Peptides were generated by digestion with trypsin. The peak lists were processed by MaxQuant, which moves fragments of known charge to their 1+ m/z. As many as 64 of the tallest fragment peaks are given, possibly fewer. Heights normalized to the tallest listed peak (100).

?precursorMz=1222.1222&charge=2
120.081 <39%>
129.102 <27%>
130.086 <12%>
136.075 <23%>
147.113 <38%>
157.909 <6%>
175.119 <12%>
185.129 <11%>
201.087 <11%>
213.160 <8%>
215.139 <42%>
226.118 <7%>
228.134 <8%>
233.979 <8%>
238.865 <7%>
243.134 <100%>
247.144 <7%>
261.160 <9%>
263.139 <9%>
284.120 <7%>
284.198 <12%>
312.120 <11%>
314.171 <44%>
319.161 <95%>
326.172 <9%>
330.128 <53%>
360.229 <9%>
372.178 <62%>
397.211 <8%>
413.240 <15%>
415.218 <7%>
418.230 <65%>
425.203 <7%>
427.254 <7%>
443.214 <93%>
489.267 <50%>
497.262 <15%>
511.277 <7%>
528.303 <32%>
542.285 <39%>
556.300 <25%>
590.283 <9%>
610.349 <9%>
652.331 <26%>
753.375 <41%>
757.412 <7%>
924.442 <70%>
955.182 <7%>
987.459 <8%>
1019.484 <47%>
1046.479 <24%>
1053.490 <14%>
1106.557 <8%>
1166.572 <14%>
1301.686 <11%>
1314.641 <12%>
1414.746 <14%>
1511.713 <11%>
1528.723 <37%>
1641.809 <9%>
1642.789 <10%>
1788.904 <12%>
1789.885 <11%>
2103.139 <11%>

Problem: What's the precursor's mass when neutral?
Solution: 2442.230 Da [(m/z − 1.00728) × 2].

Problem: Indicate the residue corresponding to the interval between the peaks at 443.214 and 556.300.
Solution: That is a gap of 113.086, so it matches leucine or isoleucine (L/I) (residue mass 113.084).

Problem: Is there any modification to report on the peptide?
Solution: No, there is none to report.

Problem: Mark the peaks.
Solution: 120.081 is immonium F, 129.102 is y1-H2O, 130.086 is y1-NH3, 136.075 is immonium Y, 147.113 is y1, 185.129 is int(AL), 201.087 is int(EA), 213.160 is int(LV), 215.139 is a2, 228.134 is int(LN), 243.134 is b2, 247.144 is int(VF), 261.160 is int(FL), 284.198 is int(ALV), 312.120 is int(EEA-H2O), 314.171 is int(EAL), 319.161 is y3, 330.128 is int(EEA), 360.229 is int(LVF), 372.178 is b3, 413.240 is int(EALV), 415.218 is a4, 418.230 is y4, 425.203 is b4-H2O, 443.214 is b4, 489.267 is y5, 528.303 is a5, 556.300 is b5, 652.331 is y6, 753.375 is y7, 924.442 is y9, 1053.490 is y10, 1166.572 is y11, 1511.713 is y14-NH3, 1528.723 is y14, 1641.809 is y15, 1788.904 is y16

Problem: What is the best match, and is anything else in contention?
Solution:
1. LEEALVFLNTFLEGNTYAVGDK | very high, 99%

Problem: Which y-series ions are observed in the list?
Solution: y1, y3, y4, y5, y6, y7, y9, y10, y11, y14, y15 and y16.